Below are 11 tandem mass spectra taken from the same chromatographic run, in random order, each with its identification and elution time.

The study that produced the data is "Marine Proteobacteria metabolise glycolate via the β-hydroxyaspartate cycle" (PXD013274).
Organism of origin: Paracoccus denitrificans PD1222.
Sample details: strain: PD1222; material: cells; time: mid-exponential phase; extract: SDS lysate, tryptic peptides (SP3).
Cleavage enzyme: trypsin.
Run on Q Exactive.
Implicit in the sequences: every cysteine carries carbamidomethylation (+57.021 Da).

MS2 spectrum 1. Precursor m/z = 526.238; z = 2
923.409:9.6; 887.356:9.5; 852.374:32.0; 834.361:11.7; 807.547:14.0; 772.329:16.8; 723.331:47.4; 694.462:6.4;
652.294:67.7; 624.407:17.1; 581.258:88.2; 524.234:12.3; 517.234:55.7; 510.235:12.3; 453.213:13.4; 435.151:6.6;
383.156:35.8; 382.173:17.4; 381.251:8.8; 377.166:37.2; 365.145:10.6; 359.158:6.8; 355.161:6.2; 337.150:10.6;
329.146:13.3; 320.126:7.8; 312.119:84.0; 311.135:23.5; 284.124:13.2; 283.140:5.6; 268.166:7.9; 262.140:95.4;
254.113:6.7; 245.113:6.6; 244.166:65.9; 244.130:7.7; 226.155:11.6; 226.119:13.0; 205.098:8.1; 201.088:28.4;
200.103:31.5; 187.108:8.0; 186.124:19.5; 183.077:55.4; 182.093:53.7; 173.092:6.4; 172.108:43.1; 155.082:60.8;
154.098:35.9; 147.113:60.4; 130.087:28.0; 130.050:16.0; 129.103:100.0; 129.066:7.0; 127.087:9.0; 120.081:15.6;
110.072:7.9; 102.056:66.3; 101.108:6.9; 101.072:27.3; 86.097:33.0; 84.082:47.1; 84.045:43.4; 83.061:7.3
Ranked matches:
#1 QAEAAGFDDK (prob. 0.99)
What each peak is: 84.045 imm. E-H2O | 84.082 imm. K-NH3 | 101.072 a1 | 101.108 imm. K | 102.056 imm. E | 120.081 imm. F | 129.066 internal AG | 129.103 y1-H2O | 130.087 y1-NH3 | 147.113 y1 | 172.108 a2 | 173.092 internal AE-CO | 182.093 b2-H2O | 183.077 b2-NH3 | 200.103 b2 | 201.088 internal AE | 205.098 internal GF | 244.130 y2-H2O | 245.113 y2-NH3 | 262.140 y2 | 311.135 b3-H2O | 312.119 b3-NH3 | 320.126 internal GFD | 329.146 b3 | 359.158 y3-H2O | 377.166 y3 | 382.173 b4-H2O | 383.156 b4-NH3 | 435.151 internal GFDD | 453.213 b5-H2O | 510.235 b6-H2O | 517.234 precursor-H2O++ | 524.234 y4 | 581.258 y5 | 652.294 y6 | 723.331 y7 | 772.329 b8-H2O | 834.361 y8-H2O | 852.374 y8 | 887.356 b9-H2O | 923.409 y9
Recorded at 16.4 min

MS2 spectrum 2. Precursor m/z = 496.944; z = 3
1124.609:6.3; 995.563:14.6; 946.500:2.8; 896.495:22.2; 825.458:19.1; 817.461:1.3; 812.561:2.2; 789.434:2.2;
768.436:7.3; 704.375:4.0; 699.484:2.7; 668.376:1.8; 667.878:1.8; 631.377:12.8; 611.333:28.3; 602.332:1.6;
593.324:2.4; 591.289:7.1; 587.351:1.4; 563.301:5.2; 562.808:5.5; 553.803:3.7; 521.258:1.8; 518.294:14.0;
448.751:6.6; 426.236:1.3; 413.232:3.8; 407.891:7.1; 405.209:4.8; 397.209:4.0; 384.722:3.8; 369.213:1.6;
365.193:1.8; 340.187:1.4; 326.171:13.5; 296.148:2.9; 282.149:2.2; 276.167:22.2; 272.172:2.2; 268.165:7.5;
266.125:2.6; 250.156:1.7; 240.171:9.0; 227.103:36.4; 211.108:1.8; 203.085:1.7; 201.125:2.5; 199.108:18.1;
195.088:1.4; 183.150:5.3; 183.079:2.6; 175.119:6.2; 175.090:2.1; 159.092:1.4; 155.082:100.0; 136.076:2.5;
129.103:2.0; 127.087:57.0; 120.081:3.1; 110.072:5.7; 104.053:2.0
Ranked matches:
#1 GPLPEVAGHILETR (prob. 0.99)
What each peak is: 110.072 imm. H | 127.087 a2 | 155.082 b2 | 175.119 y1 | 195.088 internal GH | 199.108 internal PE-CO | 227.103 internal PE | 240.171 a3 | 250.156 b3-H2O | 266.125 internal AGH | 268.165 b3 | 276.167 y2 | 326.171 internal PEV | 340.187 internal LPE | 365.193 internal VAGH | 384.722 y6++ | 397.209 internal PEVA | 405.209 y3 | 407.891 y11+++ | 413.232 y7++ | 448.751 y8++ | 518.294 y4 | 553.803 y10-H2O++ | 562.808 y10++ | 591.289 internal PEVAGH | 593.324 b6 | 602.332 y11-H2O++ | 611.333 y11++ | 631.377 y5 | 667.878 y12++ | 668.376 y12++ 13C | 768.436 y6 | 825.458 y7 | 896.495 y8 | 995.563 y9 | 1124.609 y10
Recorded at 69.6 min

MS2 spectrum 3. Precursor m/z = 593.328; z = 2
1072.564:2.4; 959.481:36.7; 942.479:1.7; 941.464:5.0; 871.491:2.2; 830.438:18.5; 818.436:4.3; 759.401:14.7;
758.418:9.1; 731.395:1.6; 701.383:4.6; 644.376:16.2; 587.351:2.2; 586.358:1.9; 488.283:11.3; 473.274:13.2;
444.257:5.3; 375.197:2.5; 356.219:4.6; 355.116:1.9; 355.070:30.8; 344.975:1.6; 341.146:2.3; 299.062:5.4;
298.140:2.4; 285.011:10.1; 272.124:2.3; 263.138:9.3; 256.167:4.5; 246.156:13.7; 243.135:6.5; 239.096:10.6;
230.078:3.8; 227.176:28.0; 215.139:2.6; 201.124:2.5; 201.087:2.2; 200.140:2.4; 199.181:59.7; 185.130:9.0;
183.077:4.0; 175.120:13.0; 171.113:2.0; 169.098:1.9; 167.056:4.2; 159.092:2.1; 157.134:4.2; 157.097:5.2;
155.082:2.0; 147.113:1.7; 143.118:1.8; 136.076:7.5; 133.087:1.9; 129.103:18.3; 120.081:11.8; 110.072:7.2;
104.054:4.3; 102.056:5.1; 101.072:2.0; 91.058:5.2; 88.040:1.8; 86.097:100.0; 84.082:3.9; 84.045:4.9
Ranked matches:
#1 LLEADGVLEAR (prob. 0.99)
What each peak is: 84.045 imm. E-H2O | 86.097 imm. L/I | 88.040 imm. D | 102.056 imm. E | 129.103 internal GV-CO | 157.097 internal GV | 175.120 y1 | 183.077 internal EA-H2O | 199.181 a2 | 201.087 internal EA | 215.139 internal LE-CO | 227.176 b2 | 243.135 internal LE | 246.156 y2 | 272.124 internal DGV | 356.219 b3 | 375.197 y3 | 488.283 y4 | 587.351 y5 | 644.376 y6 | 759.401 y7 | 830.438 y8 | 941.464 y9-H2O | 959.481 y9 | 1072.564 y10
Recorded at 58.1 min

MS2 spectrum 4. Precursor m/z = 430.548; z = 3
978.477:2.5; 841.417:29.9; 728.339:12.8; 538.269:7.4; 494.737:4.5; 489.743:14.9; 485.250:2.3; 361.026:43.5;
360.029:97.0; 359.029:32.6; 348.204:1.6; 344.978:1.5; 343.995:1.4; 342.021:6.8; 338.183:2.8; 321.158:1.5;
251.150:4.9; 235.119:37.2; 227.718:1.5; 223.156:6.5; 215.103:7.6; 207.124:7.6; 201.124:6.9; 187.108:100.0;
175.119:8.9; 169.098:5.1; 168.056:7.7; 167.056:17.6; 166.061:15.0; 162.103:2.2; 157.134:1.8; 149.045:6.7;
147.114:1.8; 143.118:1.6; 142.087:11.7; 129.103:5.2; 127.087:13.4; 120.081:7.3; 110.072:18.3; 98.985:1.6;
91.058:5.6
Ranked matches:
#1 DVPHLNEFYR (prob. 0.99)
What each peak is: 110.072 imm. H | 120.081 imm. F | 175.119 y1 | 187.108 a2 | 215.103 b2 | 321.158 y2-NH3 | 338.183 y2 | 348.204 internal PHL | 485.250 y3 | 489.743 y7++ | 538.269 y8++ | 728.339 y5 | 841.417 y6 | 978.477 y7
Recorded at 57.3 min

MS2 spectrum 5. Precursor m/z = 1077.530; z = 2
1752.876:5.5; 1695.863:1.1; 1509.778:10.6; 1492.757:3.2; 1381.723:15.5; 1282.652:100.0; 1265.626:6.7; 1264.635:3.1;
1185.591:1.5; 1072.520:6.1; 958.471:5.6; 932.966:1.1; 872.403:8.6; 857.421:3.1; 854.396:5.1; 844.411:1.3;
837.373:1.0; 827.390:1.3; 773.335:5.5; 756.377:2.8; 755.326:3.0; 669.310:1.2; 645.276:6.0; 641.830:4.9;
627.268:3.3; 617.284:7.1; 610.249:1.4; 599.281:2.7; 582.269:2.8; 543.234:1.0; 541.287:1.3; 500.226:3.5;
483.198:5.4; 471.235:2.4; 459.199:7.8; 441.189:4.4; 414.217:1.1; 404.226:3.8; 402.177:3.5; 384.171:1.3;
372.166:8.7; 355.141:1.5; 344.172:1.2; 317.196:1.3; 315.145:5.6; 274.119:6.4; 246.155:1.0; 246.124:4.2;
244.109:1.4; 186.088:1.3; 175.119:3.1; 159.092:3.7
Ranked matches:
#1 SWQGWQVPINTTSQHSAAR (prob. 0.99)
What each peak is: 159.092 imm. W | 175.119 y1 | 186.088 internal QG | 244.109 internal GW | 246.124 a2 | 246.155 y2 | 274.119 b2 | 315.145 internal WQ | 317.196 y3 | 372.166 internal WQG | 384.171 b3-H2O | 402.177 b3 | 404.226 y4 | 414.217 internal WQV | 441.189 b4-H2O | 459.199 b4 | 471.235 internal GWQV | 500.226 internal QGWQ | 541.287 y5 | 617.284 a5 | 627.268 b5-H2O | 641.830 y12++ | 645.276 b5 | 755.326 b6-H2O | 756.377 y7 | 773.335 b6 | 844.411 a7 | 854.396 b7-H2O | 857.421 y8 | 872.403 b7 | 958.471 y9 | 1072.520 y10 | 1185.591 y11 | 1264.635 y12-H2O | 1265.626 y12-NH3 | 1282.652 y12 | 1381.723 y13 | 1492.757 y14-NH3 | 1509.778 y14 | 1695.863 y15 | 1752.876 y16
Recorded at 66.3 min

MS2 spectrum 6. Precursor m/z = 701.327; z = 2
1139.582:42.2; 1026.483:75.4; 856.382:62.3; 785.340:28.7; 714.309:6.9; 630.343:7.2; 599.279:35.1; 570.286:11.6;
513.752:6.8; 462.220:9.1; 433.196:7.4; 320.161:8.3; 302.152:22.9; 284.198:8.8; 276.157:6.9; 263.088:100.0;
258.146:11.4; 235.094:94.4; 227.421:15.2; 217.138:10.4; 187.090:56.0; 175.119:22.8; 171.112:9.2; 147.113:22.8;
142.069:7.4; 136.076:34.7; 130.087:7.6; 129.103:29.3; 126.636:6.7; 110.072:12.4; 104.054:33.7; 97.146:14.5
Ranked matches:
#1 MMIGLAADHGEEK (prob. 0.99)
What each peak is: 104.054 imm. M | 110.072 imm. H | 129.103 y1-H2O | 130.087 y1-NH3 | 147.113 y1 | 171.112 internal IG | 235.094 a2 | 258.146 y2-H2O | 263.088 b2 | 276.157 y2 | 284.198 internal IGL | 302.152 internal MIG | 433.196 b4 | 462.220 y4 | 513.752 y10++ | 570.286 y11++ | 599.279 y5 | 714.309 y6 | 785.340 y7 | 856.382 y8 | 1026.483 y10 | 1139.582 y11
Recorded at 39.7 min

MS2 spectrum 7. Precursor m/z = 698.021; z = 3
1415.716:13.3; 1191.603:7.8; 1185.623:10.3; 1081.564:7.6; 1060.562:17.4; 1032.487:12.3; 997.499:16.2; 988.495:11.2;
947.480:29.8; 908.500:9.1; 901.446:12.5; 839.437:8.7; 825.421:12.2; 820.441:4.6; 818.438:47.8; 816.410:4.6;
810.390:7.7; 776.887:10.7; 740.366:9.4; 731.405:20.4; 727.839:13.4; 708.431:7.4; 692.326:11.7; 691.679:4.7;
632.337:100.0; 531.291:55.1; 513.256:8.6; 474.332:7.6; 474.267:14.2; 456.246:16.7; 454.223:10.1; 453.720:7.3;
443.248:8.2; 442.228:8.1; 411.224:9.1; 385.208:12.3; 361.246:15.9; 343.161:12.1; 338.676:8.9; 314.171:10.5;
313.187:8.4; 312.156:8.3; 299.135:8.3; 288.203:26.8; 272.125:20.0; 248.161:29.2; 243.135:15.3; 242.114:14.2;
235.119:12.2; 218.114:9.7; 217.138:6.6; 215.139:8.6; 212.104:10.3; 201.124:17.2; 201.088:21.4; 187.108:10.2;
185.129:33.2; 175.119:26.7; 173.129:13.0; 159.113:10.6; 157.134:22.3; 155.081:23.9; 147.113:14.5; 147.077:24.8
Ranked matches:
#1 LAEAAPNSFMLESVTGGEIR (prob. 0.99)
What each peak is: 157.134 a2 | 159.113 internal SV-CO | 173.129 internal VT-CO | 175.119 y1 | 185.129 b2 | 187.108 internal SV | 201.088 internal AE | 201.124 internal VT | 212.104 internal PN | 215.139 internal LE-CO | 243.135 internal LE | 272.125 internal AEA | 288.203 y2 | 299.135 internal PNS | 314.171 b3 | 343.161 internal AEAA | 385.208 b4 | 456.246 b5 | 474.267 y4 | 531.291 y5 | 632.337 y6 | 731.405 y7 | 810.390 y15-NH3++ | 818.438 y8 | 901.446 b9 | 947.480 y9 | 1032.487 b10 | 1060.562 y10 | 1191.603 y11
Recorded at 94.0 min

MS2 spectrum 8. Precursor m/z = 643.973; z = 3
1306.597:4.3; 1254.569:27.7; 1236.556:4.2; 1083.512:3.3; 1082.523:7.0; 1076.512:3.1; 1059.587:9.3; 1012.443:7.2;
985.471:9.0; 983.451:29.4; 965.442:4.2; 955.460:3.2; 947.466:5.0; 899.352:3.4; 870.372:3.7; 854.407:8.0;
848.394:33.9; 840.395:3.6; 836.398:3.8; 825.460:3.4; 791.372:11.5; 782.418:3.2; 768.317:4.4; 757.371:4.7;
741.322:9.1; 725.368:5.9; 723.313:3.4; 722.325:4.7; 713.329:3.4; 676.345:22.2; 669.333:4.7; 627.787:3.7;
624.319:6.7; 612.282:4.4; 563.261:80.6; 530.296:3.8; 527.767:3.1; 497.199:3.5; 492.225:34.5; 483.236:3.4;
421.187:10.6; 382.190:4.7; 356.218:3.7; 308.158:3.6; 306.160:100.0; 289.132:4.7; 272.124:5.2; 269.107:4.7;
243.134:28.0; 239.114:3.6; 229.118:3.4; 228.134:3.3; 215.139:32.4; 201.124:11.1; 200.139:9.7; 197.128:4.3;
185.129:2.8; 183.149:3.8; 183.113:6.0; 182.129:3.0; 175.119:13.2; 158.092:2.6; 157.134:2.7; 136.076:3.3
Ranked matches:
#1 LEIMHTEEVGDIAADMR (prob. 0.99)
What each peak is: 157.134 internal IA-CO | 158.092 y1-NH3 | 175.119 y1 | 185.129 internal IA | 201.124 internal EV-CO | 215.139 a2 | 229.118 internal EV | 239.114 internal HT | 243.134 b2 | 269.107 internal MH | 272.124 internal VGD | 289.132 y2-NH3 | 306.160 y2 | 356.218 b3 | 382.190 internal IMH | 421.187 y3 | 483.236 internal IMHT | 492.225 y4 | 497.199 internal HTEE | 563.261 y5 | 624.319 b5 | 627.787 b11++ | 676.345 y6 | 713.329 y13-H2O++ | 722.325 y13++ | 725.368 b6 | 791.372 y7 | 836.398 b7-H2O | 848.394 y8 | 854.407 b7 | 947.466 y9 | 955.460 a8 | 965.442 b8-H2O | 983.451 b8 | 1076.512 y10 | 1082.523 b9 | 1236.556 b11-H2O | 1254.569 b11 | 1306.597 y12
Recorded at 75.4 min

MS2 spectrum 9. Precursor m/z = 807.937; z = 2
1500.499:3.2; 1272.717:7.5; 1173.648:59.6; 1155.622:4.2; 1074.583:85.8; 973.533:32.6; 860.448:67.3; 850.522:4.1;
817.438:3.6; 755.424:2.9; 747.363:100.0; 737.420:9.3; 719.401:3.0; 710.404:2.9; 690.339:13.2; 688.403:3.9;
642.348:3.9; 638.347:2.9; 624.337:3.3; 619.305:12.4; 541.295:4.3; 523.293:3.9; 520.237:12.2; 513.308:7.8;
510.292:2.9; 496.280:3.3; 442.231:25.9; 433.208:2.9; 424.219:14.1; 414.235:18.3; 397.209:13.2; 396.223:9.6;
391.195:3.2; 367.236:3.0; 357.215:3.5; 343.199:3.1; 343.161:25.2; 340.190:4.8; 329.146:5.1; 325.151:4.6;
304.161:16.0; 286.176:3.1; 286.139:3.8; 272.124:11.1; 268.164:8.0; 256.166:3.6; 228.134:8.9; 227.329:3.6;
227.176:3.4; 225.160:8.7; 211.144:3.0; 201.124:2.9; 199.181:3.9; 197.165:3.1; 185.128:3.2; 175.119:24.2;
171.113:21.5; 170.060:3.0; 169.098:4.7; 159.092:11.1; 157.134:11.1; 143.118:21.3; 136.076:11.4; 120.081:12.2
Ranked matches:
#1 GLGDVVTLLGAVSEER (prob. 0.99)
What each peak is: 143.118 a2 | 171.113 b2 | 175.119 y1 | 199.181 internal LL-CO | 201.124 internal VT | 227.176 internal LL | 228.134 b3 | 272.124 internal GDV | 286.139 internal LGD | 304.161 y2 | 325.151 b4-H2O | 343.161 b4 | 414.235 a5 | 424.219 b5-H2O | 433.208 y3 | 442.231 b5 | 520.237 y4 | 523.293 b6-H2O | 541.295 b6 | 619.305 y5 | 624.337 b7-H2O | 642.348 b7 | 690.339 y6 | 737.420 b8-H2O | 747.363 y7 | 755.424 b8 | 860.448 y8 | 973.533 y9 | 1074.583 y10 | 1173.648 y11 | 1272.717 y12
Recorded at 118.6 min

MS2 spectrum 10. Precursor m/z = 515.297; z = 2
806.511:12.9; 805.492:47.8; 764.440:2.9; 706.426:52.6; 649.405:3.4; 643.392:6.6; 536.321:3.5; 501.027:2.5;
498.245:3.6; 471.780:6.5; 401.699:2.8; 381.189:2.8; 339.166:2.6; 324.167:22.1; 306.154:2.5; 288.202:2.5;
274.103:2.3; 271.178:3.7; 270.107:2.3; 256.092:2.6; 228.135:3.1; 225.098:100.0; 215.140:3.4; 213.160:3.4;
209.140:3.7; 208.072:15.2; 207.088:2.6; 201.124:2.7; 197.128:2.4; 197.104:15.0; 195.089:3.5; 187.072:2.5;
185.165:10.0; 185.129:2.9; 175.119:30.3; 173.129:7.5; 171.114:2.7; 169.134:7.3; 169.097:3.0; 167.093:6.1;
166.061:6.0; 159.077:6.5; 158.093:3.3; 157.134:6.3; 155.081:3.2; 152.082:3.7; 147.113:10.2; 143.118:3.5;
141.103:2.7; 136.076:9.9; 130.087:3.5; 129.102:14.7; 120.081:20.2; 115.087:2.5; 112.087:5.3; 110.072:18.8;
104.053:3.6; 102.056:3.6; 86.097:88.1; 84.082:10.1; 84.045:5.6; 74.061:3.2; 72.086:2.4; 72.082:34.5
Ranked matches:
#1 SHVGLTFIR (prob. 0.99)
What each peak is: 72.082 imm. V | 74.061 imm. T | 86.097 imm. L/I | 110.072 imm. H | 112.087 imm. R-NH3 | 120.081 imm. F | 143.118 internal GL-CO | 158.093 y1-NH3 | 171.114 internal GL | 175.119 y1 | 197.104 a2 | 197.128 internal LT-H2O | 207.088 b2-H2O | 215.140 internal LT | 225.098 b2 | 271.178 y2-NH3 | 288.202 y2 | 306.154 b3-H2O | 324.167 b3 | 381.189 b4 | 471.780 y8++ | 536.321 y4 | 649.405 y5 | 706.426 y6 | 805.492 y7
Recorded at 49.3 min

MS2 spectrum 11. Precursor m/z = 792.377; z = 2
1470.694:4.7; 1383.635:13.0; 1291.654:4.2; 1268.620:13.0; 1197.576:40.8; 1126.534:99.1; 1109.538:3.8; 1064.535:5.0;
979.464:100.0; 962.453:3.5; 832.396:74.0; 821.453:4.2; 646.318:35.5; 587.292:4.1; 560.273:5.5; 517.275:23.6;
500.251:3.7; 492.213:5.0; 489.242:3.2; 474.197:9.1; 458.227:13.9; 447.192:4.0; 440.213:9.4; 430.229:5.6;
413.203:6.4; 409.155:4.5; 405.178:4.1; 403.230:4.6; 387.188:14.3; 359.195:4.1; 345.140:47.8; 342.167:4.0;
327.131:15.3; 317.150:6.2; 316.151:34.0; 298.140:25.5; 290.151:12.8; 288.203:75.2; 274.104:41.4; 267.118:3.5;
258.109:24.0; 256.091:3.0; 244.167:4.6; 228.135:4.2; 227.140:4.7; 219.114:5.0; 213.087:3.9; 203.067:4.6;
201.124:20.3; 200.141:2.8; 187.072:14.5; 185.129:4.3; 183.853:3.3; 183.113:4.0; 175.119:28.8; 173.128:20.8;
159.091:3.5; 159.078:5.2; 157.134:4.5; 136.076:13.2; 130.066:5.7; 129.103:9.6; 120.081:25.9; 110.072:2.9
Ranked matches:
#1 LSDAAFFWENDLR (prob. 0.99)
What each peak is: 120.081 imm. F | 159.078 internal DA-CO | 159.091 imm. W | 173.128 a2 | 175.119 y1 | 183.113 b2-H2O | 187.072 internal DA | 201.124 b2 | 203.067 internal SD | 219.114 internal AF | 256.091 internal SDA-H2O | 258.109 internal DAA | 274.104 internal SDA | 288.203 y2 | 290.151 internal AAF | 298.140 b3-H2O | 316.151 b3 | 345.140 internal SDAA | 359.195 a4 | 387.188 b4 | 403.230 y3 | 405.178 internal DAAF | 430.229 a5 | 440.213 b5-H2O | 458.227 b5 | 500.251 y4-NH3 | 517.275 y4 | 646.318 y5 | 832.396 y6 | 979.464 y7 | 1126.534 y8 | 1197.576 y9 | 1268.620 y10 | 1383.635 y11
Recorded at 101.2 min